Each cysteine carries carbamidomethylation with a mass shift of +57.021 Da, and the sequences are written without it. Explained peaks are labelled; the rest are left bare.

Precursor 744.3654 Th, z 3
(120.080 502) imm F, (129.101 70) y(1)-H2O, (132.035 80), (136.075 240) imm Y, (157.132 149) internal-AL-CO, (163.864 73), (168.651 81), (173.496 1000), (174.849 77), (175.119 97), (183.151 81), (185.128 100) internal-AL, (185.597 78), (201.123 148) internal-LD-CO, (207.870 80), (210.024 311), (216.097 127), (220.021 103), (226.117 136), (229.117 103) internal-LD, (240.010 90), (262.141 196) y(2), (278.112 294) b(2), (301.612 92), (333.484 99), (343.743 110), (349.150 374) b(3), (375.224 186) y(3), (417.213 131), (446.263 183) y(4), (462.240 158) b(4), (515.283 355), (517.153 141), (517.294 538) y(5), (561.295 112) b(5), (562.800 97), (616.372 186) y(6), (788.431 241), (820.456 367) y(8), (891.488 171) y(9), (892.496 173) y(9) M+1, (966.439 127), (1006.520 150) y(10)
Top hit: YNALVMSAFNNDAGFVAALDK (prob. 99%)
Modified residues: none | Molecular formula: C100H151N25O31S | Calculated mass: 2230.0729 Da | Error: +0.7 ppm | Intensity explained: 54% | Protein match: Cullin-1 (Cul1, Q9WTX6) | Neutral mass: 2230.074 Da | Residues the ladder does not order: Y1-N2, M6-N11, G14-F15, D20-K21

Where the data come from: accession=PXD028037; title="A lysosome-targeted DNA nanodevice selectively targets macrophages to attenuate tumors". Organism: Mus musculus. Protease: trypsin. Acquired on Orbitrap Fusion Lumos with HCD.